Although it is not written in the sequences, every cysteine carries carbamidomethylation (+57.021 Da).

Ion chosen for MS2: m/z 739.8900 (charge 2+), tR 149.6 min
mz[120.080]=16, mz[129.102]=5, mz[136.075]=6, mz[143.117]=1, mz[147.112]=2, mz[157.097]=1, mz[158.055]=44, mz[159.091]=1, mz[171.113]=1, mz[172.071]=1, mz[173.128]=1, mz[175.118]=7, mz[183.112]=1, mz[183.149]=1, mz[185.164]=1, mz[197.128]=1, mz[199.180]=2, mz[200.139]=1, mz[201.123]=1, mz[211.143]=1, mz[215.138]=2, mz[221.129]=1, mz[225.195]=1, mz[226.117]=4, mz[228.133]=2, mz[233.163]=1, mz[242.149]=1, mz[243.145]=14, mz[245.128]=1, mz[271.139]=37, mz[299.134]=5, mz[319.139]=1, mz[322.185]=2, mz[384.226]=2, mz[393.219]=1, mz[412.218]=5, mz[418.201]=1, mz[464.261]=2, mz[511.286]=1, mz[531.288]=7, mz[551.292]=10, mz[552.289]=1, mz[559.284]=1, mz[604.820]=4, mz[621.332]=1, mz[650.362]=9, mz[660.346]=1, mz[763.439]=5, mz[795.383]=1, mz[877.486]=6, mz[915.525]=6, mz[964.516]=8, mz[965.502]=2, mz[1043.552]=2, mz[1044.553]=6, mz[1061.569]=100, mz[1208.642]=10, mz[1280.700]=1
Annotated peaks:
175.118	y1
322.185	y2
393.219	y3
464.261	y4
551.292	y5
650.362	y6
763.439	y7
877.486	y8
964.516	y9
1061.569	y10
531.288	y10++
1208.642	y11
604.820	y11++
158.055	b1
271.139	b2
418.201	b3
1043.552	y10-H2O
1044.553	y10-NH3
243.145	a2
200.139	NL-CO internal
228.133	NL internal
245.128	FP internal
299.134	PSN internal
412.218	PSNL internal
511.286	PSNLV internal
120.080	immonium F
Hits:
- (carb)-NIFPSNLVSAAFR [high]
Chemical formula: C67H103N19O19
Monoisotopic mass: 1477.7678 Da
Precursor mass error: -1.6 ppm
Explained intensity: 84%
Bonds covered: 12 of 12

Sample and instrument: Biological source: Homo sapiens. Cleavage enzyme: trypsin. Fragmented by HCD.